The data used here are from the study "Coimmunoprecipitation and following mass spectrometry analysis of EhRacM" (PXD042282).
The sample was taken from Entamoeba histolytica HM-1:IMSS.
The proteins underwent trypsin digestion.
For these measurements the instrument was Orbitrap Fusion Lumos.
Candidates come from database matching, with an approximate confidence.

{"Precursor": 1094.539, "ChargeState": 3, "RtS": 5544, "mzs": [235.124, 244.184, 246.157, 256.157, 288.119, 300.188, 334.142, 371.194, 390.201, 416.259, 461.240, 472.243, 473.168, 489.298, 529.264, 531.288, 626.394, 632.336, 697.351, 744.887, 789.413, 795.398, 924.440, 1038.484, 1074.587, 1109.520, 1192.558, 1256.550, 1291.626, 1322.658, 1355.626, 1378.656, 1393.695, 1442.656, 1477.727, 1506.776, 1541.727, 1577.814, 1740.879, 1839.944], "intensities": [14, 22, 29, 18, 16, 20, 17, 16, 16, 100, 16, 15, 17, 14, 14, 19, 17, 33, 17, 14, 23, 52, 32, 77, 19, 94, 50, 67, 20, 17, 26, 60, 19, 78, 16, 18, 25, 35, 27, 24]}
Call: AIADTGLDVLVHATEAYVSVM[+15.9949]ANEYTDGLAR
Probability correct: 0.99
Competing matches: nothing close
Modified residues: oxidation on M21 | Monoisotopic mass: 3280.5922 Da | Cleavages seen: 17 of 30 | Precursor neutral mass: 3280.595 Da
Peak assignments: y4 at 416.259 | y10 at 1109.520 | y13 at 1442.656 | y9 at 1038.484 | y11 at 1256.550 | y13-CH4SO at 1378.656 | y7 at 795.398 | y11-CH4SO at 1192.558 | b16 at 1577.814 | y6 at 632.336 | y8 at 924.440 | y2 at 246.157 | b17 at 1740.879 | y12 at 1355.626 | y14 at 1541.727 | b18 at 1839.944 | b16 2+ at 789.413 | y12-CH4SO at 1291.626 | y5 at 531.288 | b15 at 1506.776 | int. SVM[+15.9949] at 334.142 | int. ADT at 288.119 | y14-CH4SO at 1477.727 | b4 at 371.194 | b5 at 472.243 | b6 at 529.264 | b15-H2O 2+ at 744.887